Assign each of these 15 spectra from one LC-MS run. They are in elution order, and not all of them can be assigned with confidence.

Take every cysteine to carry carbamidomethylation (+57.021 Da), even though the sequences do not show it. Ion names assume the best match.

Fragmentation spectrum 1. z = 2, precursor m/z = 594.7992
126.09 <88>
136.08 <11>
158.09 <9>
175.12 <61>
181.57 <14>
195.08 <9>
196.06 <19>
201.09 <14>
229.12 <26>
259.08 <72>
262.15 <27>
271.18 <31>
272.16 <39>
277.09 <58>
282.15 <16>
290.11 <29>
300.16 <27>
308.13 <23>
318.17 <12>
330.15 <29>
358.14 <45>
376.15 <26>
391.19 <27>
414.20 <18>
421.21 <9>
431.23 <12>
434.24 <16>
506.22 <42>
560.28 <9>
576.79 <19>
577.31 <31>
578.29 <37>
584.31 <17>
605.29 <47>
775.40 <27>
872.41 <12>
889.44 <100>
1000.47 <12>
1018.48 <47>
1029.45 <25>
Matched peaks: 889.44 -> y7; 126.09 -> K(ac)-NH3 immonium; 175.12 -> y1; 605.29 -> y5; 1018.48 -> y8; 506.22 -> y4; 272.16 -> a2; 300.16 -> b2; 775.40 -> y6; 391.19 -> y3; 262.15 -> y2; 414.20 -> b3; 584.31 -> b4; 282.15 -> b2-H2O; 1000.47 -> y8-H2O; 872.41 -> y7-NH3; 158.09 -> y1-NH3
Proposed peptides:
1. K[+42.0106]ENK[+42.0106]VDESR [0.85]
2. something unlisted [0.15]

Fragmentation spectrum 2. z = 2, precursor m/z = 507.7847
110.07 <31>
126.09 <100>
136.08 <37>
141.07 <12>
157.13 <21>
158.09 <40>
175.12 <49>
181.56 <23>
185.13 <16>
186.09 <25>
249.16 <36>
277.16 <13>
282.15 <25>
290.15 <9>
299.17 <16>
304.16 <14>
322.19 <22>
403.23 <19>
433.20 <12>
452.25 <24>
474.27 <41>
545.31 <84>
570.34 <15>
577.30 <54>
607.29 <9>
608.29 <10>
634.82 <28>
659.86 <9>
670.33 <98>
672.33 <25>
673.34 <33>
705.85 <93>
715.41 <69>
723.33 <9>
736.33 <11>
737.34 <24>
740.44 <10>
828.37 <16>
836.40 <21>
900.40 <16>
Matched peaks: 126.09 -> K(ac)-NH3 immonium; 545.31 -> y5; 715.41 -> y6; 175.12 -> y1; 474.27 -> y4; 158.09 -> y1-NH3; 282.15 -> b2-H2O; 452.25 -> b3-H2O; 403.23 -> y3; 290.15 -> y2
Proposed peptides:
1. EK[+42.0106]K[+42.0106]AALDR [0.90]

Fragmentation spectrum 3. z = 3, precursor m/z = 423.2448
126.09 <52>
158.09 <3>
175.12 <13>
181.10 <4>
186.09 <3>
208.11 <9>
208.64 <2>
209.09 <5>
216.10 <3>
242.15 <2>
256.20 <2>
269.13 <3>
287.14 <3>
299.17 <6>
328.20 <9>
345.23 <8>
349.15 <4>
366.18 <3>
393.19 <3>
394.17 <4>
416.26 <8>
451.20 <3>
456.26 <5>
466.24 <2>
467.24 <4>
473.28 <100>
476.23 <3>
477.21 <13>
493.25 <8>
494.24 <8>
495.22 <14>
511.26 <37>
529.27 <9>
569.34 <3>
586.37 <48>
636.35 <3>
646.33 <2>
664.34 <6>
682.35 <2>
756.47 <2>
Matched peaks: 473.28 -> y4; 126.09 -> K(ac)-NH3 immonium; 586.37 -> y5; 495.22 -> b5-NH3; 175.12 -> y1; 208.11 -> b2-H2O; 328.20 -> y2-NH3; 416.26 -> y3; 345.23 -> y2; 494.24 -> b5-H2O; 664.34 -> b6-H2O; 299.17 -> int(GAK[+42.0106]); 209.09 -> b2-NH3; 456.26 -> y4-NH3; 394.17 -> b4-NH3; 287.14 -> int(ANT); 393.19 -> b4-H2O; 269.13 -> int(ANT-H2O); 158.09 -> y1-NH3; 216.10 -> int(NT); 569.34 -> y5-NH3; 186.09 -> int(AN); 682.35 -> b6; 208.64 -> y3++; 242.15 -> int(AK[+42.0106]); 756.47 -> y6
Proposed peptides:
1. QPANTK[+42.0106]IGAK[+42.0106]R [0.90]

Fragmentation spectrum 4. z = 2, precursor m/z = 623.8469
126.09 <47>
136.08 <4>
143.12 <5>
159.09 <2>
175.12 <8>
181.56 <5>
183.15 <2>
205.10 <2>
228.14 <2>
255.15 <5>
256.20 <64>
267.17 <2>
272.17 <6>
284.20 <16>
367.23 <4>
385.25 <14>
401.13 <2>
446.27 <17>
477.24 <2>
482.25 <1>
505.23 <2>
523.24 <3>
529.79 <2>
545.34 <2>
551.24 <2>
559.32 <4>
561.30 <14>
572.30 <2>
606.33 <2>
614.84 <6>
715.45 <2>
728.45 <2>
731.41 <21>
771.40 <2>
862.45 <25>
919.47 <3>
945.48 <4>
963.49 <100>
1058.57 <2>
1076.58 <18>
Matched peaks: 963.49 -> y8; 256.20 -> a2; 126.09 -> K(ac)-NH3 immonium; 862.45 -> y7; 731.41 -> y6; 1076.58 -> y9; 446.27 -> y4; 284.20 -> b2; 561.30 -> y5; 385.25 -> b3; 175.12 -> y1; 614.84 -> parent-H2O++; 143.12 -> a1; 945.48 -> y8-H2O; 367.23 -> b3-H2O; 1058.57 -> y9-H2O; 267.17 -> b2-NH3; 529.79 -> y9-H2O++; 482.25 -> y8++
Proposed peptides:
1. K[+42.0106]LTMK[+42.0106]DGTIR [0.90]

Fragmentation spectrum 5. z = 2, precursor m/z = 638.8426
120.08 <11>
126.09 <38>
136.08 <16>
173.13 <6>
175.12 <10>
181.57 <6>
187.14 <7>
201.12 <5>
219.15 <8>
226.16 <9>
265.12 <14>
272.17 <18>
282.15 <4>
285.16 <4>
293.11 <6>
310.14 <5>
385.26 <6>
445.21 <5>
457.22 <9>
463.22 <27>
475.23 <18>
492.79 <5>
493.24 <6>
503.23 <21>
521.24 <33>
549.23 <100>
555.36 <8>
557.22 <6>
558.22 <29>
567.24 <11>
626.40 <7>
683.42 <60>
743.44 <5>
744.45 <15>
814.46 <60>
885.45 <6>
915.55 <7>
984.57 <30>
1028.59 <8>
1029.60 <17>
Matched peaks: 814.46 -> y7; 683.42 -> y6; 126.09 -> K(ac)-NH3 immonium; 984.57 -> y8; 463.22 -> b3; 272.17 -> y2; 136.08 -> Y immonium; 265.12 -> a2; 175.12 -> y1; 555.36 -> y4; 626.40 -> y5; 293.11 -> b2; 385.26 -> y3; 445.21 -> b3-H2O; 492.79 -> y8++
Proposed peptides:
1. YEK[+42.0106]MGAK[+42.0106]IPR [0.90]

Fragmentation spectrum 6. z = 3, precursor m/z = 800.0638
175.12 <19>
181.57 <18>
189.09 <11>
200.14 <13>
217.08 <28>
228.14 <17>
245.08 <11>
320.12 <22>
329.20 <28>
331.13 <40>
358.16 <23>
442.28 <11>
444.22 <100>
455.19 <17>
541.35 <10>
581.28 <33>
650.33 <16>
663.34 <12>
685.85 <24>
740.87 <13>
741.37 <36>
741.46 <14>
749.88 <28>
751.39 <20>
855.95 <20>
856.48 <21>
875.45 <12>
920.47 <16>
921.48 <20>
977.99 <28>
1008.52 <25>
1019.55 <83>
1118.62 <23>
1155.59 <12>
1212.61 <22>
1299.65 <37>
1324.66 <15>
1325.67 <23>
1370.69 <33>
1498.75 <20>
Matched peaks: 444.22 -> y4; 331.13 -> b3; 1299.65 -> y11; 741.37 -> y13-NH3++; 1370.69 -> y12; 581.28 -> y5; 217.08 -> b2; 977.99 -> b17++; 749.88 -> y13++; 1008.52 -> y8; 685.85 -> y12++; 358.16 -> int(LDE); 1212.61 -> y10; 751.39 -> y6; 1498.75 -> y13; 855.95 -> y15++; 921.48 -> y7; 175.12 -> y1; 228.14 -> int(NL); 650.33 -> y11++; 920.47 -> y16++; 200.14 -> int(NL-CO); 740.87 -> y13-H2O++; 1155.59 -> y9; 189.09 -> a2; 245.08 -> int(DE)
Proposed peptides:
1. TDNLDELVQASGFSK[+42.0106]K[+42.0106]HPGDR [0.90]

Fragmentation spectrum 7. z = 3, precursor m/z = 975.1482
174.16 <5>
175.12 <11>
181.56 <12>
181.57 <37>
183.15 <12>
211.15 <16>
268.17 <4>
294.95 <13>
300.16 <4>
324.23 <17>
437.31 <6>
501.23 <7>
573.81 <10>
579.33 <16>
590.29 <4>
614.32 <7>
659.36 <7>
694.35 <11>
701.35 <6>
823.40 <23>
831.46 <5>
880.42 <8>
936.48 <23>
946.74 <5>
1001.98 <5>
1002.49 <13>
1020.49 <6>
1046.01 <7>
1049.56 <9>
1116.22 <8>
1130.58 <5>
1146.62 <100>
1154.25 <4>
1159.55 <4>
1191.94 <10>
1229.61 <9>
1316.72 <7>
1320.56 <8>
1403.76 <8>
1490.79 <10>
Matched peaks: 1146.62 -> y9; 823.40 -> y6; 936.48 -> y7; 324.23 -> int(PLL); 211.15 -> int(PL); 579.33 -> y4; 183.15 -> int(PL-CO); 694.35 -> y5; 175.12 -> y1; 1490.79 -> y12; 573.81 -> y9++; 1049.56 -> y8; 1320.56 -> b12; 1403.76 -> y11; 614.32 -> b5; 501.23 -> int(SNEK[+42.0106]); 1316.72 -> y10; 701.35 -> b6; 268.17 -> int(K[+42.0106]P); 300.16 -> int(EK[+42.0106])
Proposed peptides:
1. ISNEK[+42.0106]SSNDTSDISSK[+42.0106]PLLEDSK[+42.0106]FR [0.85]
2. something unlisted [0.15]

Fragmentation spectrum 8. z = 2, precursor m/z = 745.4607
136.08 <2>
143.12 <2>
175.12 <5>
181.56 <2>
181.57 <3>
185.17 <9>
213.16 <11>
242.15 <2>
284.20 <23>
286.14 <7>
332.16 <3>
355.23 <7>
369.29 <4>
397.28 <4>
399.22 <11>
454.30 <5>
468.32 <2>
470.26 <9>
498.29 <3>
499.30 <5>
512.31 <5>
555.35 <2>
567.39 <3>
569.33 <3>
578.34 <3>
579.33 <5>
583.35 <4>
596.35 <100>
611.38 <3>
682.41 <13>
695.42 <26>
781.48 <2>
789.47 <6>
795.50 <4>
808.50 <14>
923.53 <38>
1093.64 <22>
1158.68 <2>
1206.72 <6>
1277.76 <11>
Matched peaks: 596.35 -> y5; 923.53 -> y8; 695.42 -> y6; 284.20 -> b3; 1093.64 -> y9; 808.50 -> y7; 682.41 -> b6; 1277.76 -> y11; 399.22 -> int(LK[+42.0106]D); 213.16 -> b2; 185.17 -> a2; 470.26 -> int(ALK[+42.0106]D); 355.23 -> int(ALK[+42.0106]); 286.14 -> int(K[+42.0106]D); 1206.72 -> y10; 579.33 -> y5-NH3; 499.30 -> y4; 454.30 -> int(VALK[+42.0106]); 175.12 -> y1; 512.31 -> int(LK[+42.0106]DI); 795.50 -> b7; 397.28 -> b4; 369.29 -> a4; 498.29 -> int(K[+42.0106]DIV); 567.39 -> b5; 143.12 -> K(ac) immonium
Proposed peptides:
1. IVALK[+42.0106]DIVPPGK[+42.0106]R [0.90]

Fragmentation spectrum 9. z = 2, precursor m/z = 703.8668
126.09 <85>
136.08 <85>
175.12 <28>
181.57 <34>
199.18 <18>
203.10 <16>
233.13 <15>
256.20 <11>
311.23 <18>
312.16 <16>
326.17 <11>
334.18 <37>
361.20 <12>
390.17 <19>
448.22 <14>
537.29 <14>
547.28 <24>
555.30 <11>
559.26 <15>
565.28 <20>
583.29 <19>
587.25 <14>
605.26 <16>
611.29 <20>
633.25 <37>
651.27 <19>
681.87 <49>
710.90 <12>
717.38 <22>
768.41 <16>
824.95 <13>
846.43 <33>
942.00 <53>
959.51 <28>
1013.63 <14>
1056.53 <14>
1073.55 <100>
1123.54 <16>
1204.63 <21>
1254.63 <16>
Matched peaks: 1073.55 -> y7; 136.08 -> Y immonium; 126.09 -> K(ac)-NH3 immonium; 334.18 -> b2; 846.43 -> y5; 175.12 -> y1; 959.51 -> y6; 547.28 -> y3; 717.38 -> y4; 448.22 -> b3; 1056.53 -> y7-NH3; 537.29 -> y7++; 361.20 -> y2
Proposed peptides:
1. YK[+42.0106]NLEK[+42.0106]WWR [0.90]

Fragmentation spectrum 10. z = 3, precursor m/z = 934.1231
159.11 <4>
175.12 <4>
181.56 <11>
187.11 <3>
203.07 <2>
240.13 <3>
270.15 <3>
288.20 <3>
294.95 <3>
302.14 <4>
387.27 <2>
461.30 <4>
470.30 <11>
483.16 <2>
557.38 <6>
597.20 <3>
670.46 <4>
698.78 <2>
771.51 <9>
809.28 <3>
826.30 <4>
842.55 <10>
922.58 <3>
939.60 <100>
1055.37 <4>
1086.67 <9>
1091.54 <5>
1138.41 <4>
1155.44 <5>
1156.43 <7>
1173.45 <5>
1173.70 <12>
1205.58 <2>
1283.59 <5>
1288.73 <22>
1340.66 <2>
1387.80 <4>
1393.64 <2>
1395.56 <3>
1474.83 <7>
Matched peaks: 939.60 -> y8; 1288.73 -> y11; 1173.70 -> y10; 470.30 -> y8++; 842.55 -> y7; 771.51 -> y6; 1086.67 -> y9; 1156.43 -> b10; 1474.83 -> y13; 557.38 -> y4; 175.12 -> y1; 670.46 -> y5; 1138.41 -> b10-H2O; 1387.80 -> y12; 461.30 -> y8-H2O++; 302.14 -> int(SVD); 159.11 -> int(SV-CO); 826.30 -> b7; 1055.37 -> b9; 270.15 -> int(PAT); 187.11 -> int(SV); 809.28 -> b7-NH3; 922.58 -> y8-NH3; 597.20 -> b5; 1395.56 -> b12-H2O; 288.20 -> y2; 203.07 -> int(DS); 387.27 -> y3; 483.16 -> b4
Proposed peptides:
1. YGM[+15.9949]DNTQNDTK[+42.0106]SVDSFPATLK[+42.0106]VLR [0.90]

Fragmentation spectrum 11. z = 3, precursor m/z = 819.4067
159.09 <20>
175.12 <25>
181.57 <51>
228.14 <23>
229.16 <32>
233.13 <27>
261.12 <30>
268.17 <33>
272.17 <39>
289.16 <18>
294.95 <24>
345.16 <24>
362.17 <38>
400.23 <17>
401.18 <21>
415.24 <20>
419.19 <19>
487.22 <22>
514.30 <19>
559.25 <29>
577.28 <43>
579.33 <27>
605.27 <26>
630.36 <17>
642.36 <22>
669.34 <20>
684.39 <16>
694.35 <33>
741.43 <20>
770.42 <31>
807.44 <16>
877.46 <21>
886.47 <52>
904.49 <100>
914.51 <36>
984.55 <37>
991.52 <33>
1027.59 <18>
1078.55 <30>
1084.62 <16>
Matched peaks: 904.49 -> y7; 694.35 -> y5; 991.52 -> y8; 1078.55 -> y9; 579.33 -> y4; 175.12 -> y1; 228.14 -> b2; 642.36 -> b5; 415.24 -> y3-NH3; 514.30 -> int(VFPK[+42.0106]); 807.44 -> y6
Proposed peptides:
1. QVFPK[+42.0106]FSLNDCSSPLDFK[+42.0106]SR [0.40]
2. something unlisted [0.60]

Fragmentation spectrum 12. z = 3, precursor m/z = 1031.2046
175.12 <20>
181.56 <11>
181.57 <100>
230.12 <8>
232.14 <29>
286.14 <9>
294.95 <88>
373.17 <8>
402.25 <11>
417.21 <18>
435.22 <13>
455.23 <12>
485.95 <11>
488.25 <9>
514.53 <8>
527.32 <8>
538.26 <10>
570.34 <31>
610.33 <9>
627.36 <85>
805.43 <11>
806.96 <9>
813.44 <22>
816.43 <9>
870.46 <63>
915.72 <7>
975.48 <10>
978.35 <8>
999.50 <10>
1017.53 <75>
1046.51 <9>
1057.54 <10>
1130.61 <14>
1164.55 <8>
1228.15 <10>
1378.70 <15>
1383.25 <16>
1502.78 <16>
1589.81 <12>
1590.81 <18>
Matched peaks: 627.36 -> y6; 1017.53 -> y9; 870.46 -> y8; 570.34 -> y5; 232.14 -> y2; 813.44 -> y7; 175.12 -> y1; 417.21 -> b4-H2O; 1590.81 -> b16 isotope; 1502.78 -> b15; 1130.61 -> y10; 435.22 -> b4; 1589.81 -> b16; 455.23 -> int(PATNA); 402.25 -> y3; 286.14 -> int(DK[+42.0106]); 816.43 -> b8-H2O; 610.33 -> y6-NH3; 373.17 -> int(SDK[+42.0106])
Proposed peptides:
1. GYLTLASQPATNATLSSDK[+42.0106]IFGWGPAK[+42.0106]GR [0.40]
2. something unlisted [0.60]

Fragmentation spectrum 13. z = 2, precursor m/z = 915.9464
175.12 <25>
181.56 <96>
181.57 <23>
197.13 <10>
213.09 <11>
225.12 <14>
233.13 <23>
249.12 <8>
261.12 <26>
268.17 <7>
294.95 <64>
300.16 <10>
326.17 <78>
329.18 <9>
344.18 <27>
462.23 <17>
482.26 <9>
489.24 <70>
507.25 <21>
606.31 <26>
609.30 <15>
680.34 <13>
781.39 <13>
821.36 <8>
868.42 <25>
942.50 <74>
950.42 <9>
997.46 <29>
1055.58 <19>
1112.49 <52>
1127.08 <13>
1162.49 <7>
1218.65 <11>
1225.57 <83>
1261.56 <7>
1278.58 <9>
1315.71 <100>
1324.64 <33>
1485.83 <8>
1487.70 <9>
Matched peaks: 1225.57 -> y11; 326.17 -> b3-H2O; 489.24 -> b4-H2O; 1112.49 -> y10; 1324.64 -> y12; 997.46 -> y9; 344.18 -> b3; 606.31 -> b5; 868.42 -> y8; 175.12 -> y1; 507.25 -> b4; 462.23 -> y4; 609.30 -> y5; 225.12 -> b2-H2O; 680.34 -> y6; 781.39 -> y7; 1487.70 -> y13
Proposed peptides:
1. [+42.0106]-SLTYVLDESTAFSAER [0.90]

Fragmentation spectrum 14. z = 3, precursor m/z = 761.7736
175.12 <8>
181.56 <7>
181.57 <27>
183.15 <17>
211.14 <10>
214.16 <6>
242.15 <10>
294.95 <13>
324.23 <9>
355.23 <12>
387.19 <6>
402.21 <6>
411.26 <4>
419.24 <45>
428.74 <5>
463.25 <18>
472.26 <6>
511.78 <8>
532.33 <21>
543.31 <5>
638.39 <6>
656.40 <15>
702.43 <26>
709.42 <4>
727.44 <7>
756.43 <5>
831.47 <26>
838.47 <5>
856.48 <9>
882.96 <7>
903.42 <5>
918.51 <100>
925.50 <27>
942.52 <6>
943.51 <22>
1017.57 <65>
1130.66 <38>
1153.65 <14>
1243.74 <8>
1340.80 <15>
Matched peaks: 918.51 -> y7; 1017.57 -> y8; 419.24 -> y3; 1130.66 -> y9; 925.50 -> b9-H2O; 702.43 -> y5; 831.47 -> y6; 943.51 -> b9; 532.33 -> y4; 463.25 -> b9-H2O++; 183.15 -> int(PI-CO); 1340.80 -> y11; 656.40 -> b6; 1153.65 -> b11; 355.23 -> b3; 211.14 -> int(PI); 242.15 -> b2; 856.48 -> b8; 324.23 -> int(PIL); 1243.74 -> y10; 511.78 -> b10-H2O++; 175.12 -> y1; 727.44 -> b7; 387.19 -> int(SEK[+42.0106]); 402.21 -> y3-NH3; 472.26 -> b9++; 214.16 -> a2; 638.39 -> b6-H2O; 838.47 -> b8-H2O; 543.31 -> b5; 428.74 -> b8++; 709.42 -> b7-H2O; 411.26 -> int(SPIL)
Proposed peptides:
1. [+42.0106]-KALSTLAESPILVSEK[+42.0106]LPFR [0.40]
2. K[+42.0106]ALSTLAESPILVSEK[+42.0106]LPFR [0.35]
3. something unlisted [0.25]
Localization is not certain.

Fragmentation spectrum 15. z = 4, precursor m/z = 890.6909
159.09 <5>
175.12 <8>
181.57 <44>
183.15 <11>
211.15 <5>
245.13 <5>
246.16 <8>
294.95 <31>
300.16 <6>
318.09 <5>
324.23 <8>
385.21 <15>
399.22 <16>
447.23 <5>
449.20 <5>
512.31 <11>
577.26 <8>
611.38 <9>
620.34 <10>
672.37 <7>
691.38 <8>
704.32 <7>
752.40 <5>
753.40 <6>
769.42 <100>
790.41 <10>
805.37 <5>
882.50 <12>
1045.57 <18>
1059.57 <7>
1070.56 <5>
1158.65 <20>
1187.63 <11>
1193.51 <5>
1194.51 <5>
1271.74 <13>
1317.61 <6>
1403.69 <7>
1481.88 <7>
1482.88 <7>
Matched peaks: 620.34 -> y5; 691.38 -> y6; 175.12 -> y1; 1403.69 -> y12; 318.09 -> b3; 159.09 -> W immonium
Proposed peptides:
1. SDDLEATWNFIEPGINQILGNEK[+42.0106]NQASTSK[+42.0106]R [0.35]
2. something unlisted [0.65]

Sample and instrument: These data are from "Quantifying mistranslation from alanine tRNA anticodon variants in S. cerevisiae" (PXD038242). The biological material was derived from Saccharomyces cerevisiae. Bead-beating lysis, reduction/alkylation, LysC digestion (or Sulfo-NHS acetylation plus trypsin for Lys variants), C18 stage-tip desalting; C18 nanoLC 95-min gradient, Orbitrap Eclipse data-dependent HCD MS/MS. Recorded for this sample: material: cells; medium: medium lacking leucine and uracil. Proteolysis was carried out with trypsin. Measured on Orbitrap Eclipse (HCD).